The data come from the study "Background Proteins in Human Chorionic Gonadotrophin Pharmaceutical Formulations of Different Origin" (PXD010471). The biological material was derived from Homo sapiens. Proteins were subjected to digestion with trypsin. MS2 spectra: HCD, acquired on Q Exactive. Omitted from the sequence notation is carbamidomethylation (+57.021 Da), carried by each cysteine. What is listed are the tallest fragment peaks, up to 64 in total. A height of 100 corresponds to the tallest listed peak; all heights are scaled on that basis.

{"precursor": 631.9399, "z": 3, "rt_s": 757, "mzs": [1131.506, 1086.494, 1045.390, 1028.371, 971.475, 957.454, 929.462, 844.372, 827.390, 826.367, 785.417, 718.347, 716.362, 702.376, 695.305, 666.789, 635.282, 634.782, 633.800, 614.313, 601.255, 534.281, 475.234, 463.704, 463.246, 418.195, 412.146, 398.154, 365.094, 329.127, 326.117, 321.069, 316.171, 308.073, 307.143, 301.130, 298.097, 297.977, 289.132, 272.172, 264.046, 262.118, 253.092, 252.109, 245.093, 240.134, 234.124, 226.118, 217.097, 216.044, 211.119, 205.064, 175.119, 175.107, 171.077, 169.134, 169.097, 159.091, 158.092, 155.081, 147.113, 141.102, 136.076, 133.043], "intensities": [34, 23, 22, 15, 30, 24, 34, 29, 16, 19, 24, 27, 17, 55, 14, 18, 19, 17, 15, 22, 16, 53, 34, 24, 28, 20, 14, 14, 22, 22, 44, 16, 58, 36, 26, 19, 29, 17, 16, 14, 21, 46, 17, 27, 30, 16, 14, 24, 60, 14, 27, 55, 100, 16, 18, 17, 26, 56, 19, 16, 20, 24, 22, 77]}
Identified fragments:
- 175.12: y1+
- 463.25: y3+
- 534.28: y4+
- 316.17: y5++
- 702.38: y6+
- 666.79: y11++
- 262.12: b2+
- 1045.39: b8+
- 158.09: y1-NH3+
- 614.31: y5-NH3+
- 971.48: y9-CH4SO+
- 1131.51: y10-CH4SO+
- 634.78: y11-CH4SO++
- 245.09: b2-NH3+
- 1028.37: b8-NH3+
- 234.12: a2+
- 240.13: internal APA
- 329.13: internal PAC
- 133.04: imm. C(cam)
- 159.09: imm. W
- 635.28: y11-CH4SO++ 13C
Possible identities:
  FNWNHCGEM[Oxidation]APACKR - 99%
Chemical formula: C79H116N26O23S3 | Theoretical neutral mass: 1892.7869 Da | Precursor mass error: +5.8 ppm | Matched intensity: 43% | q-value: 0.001 | Taxon: Homo sapiens | Neutral mass: 1892.798 Da